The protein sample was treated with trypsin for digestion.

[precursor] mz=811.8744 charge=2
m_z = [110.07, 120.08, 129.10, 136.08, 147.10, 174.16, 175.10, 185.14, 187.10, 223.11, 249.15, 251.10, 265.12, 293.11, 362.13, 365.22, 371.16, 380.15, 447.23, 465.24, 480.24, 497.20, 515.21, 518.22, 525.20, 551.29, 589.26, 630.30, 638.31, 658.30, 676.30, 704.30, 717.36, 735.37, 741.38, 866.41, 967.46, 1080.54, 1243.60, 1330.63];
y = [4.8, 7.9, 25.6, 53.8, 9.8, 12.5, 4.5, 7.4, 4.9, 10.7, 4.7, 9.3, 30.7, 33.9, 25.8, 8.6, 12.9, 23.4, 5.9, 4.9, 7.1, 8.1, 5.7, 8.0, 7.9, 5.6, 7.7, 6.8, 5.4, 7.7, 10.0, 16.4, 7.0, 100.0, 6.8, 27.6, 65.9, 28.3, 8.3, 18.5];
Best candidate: YESYITMPSADFAK [near certain, 99%]
Modifications: none; Chemical formula: C74H107N15O24S; Theoretical neutral mass: 1621.7334 Da; Mass error: +0.5 ppm; Backbone bonds with an ion: 9 of 13; Observed mass: 1621.734 Da; Order taken from the database: Y1-E2, P8-S9, F12-K14
Annotation:
imm. F: 120.08
imm. Y: 136.08
internal SY-CO: 223.11
internal SY: 251.10
a2: 265.12
b2: 293.11
b3-H2O: 362.13
y3: 365.22
internal PSAD: 371.16
b3: 380.15
y4: 480.24
internal PSADF: 518.22
b4-H2O: 525.20
y5: 551.29
internal PSADFA: 589.26
y7-H2O: 717.36
y7: 735.37
y8: 866.41
y9: 967.46
y10: 1080.54
y11: 1243.60
y12: 1330.63